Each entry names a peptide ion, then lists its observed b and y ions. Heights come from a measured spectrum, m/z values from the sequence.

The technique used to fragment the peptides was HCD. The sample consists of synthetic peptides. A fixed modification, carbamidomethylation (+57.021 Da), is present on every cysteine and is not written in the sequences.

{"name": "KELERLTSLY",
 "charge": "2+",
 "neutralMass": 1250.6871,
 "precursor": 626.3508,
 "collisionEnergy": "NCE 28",
 "peaks": [[1123.599, 0.65, "y9"], [1070.620, 0.21, "b9"], [994.557, 0.60, "y8"], [957.536, 0.17, "b8"], [881.473, 0.15, "y7"], [870.504, 0.12, "b7"], [769.457, 0.08, "b6"], [752.430, 0.11, "y6"], [656.373, 0.06, "b5"], [596.329, 0.01, "y5"], [535.814, 1.00, "b9^2"], [500.271, 0.03, "b4"], [483.245, 0.03, "y4"], [479.272, 0.34, "b8^2"], [435.756, 0.10, "b7^2"], [385.232, 0.01, "b6^2"], [382.197, 0.04, "y3"], [376.719, 0.01, "y6^2"], [371.229, 0.06, "b3"], [295.165, 0.16, "y2"], [258.145, 0.06, "b2"], [182.081, 0.34, "y1"]]}

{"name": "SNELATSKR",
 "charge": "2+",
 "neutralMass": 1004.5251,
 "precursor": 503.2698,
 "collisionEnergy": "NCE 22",
 "peaks": [[804.457, 0.37, "y7"], [675.415, 0.59, "y6"], [562.331, 1.00, "y5"], [515.246, 0.18, "b5"], [491.294, 0.44, "y4"], [459.754, 0.09, "y8^2"], [444.209, 0.22, "b4"], [416.214, 0.05, "b8^2"], [402.732, 0.29, "y7^2"], [390.246, 0.13, "y3"], [338.211, 0.07, "y6^2"], [331.125, 0.64, "b3"], [202.082, 0.48, "b2"], [175.119, 0.18, "y1"]]}

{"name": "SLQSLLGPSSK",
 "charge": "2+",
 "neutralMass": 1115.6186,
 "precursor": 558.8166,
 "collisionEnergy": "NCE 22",
 "peaks": [[970.520, 0.01, "b10"], [916.510, 0.52, "y9"], [883.488, 0.01, "b9"], [788.451, 0.75, "y8"], [701.419, 0.17, "y7"], [699.404, 0.08, "b7"], [642.382, 0.21, "b6"], [588.335, 0.72, "y6"], [529.298, 0.19, "b5"], [515.301, 0.06, "y10^2"], [475.251, 1.00, "y5"], [458.759, 0.80, "y9^2"], [418.230, 0.24, "y4"], [416.214, 0.10, "b4"], [351.213, 0.01, "y7^2"], [329.182, 0.24, "b3"], [321.177, 0.01, "y3"], [234.145, 0.03, "y2"], [201.123, 0.40, "b2"]]}

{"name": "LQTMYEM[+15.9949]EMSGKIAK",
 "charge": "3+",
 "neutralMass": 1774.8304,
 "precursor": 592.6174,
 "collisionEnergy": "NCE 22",
 "peaks": [[1042.422, 0.01, "b8"], [1010.501, 0.01, "y9"], [831.880, 0.11, "y14^2"], [815.370, 0.02, "b14^2"], [767.851, 1.00, "y13^2"], [717.327, 0.11, "y12^2"], [651.807, 0.09, "y11^2"], [603.382, 0.03, "y6"], [570.275, 0.04, "y10^2"], [516.350, 0.01, "y5"], [505.754, 0.01, "y9^2"], [367.715, 0.01, "y7^2"], [343.198, 0.03, "b3"], [331.234, 0.01, "y3"], [302.195, 0.01, "y6^2"], [242.150, 0.27, "b2"], [218.150, 0.01, "y2"], [147.113, 0.02, "y1"]]}

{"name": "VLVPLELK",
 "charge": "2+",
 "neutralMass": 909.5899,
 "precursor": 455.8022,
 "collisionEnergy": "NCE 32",
 "peaks": [[811.529, 0.13, "y7"], [698.445, 0.61, "y6"], [599.376, 1.00, "y5"], [502.324, 0.07, "y4"], [389.239, 0.11, "y3"], [349.726, 0.03, "y6^2"], [312.228, 0.04, "b3"], [300.192, 0.19, "y5^2"], [260.197, 0.14, "y2"], [213.160, 1.00, "b2"], [147.113, 0.07, "y1"]]}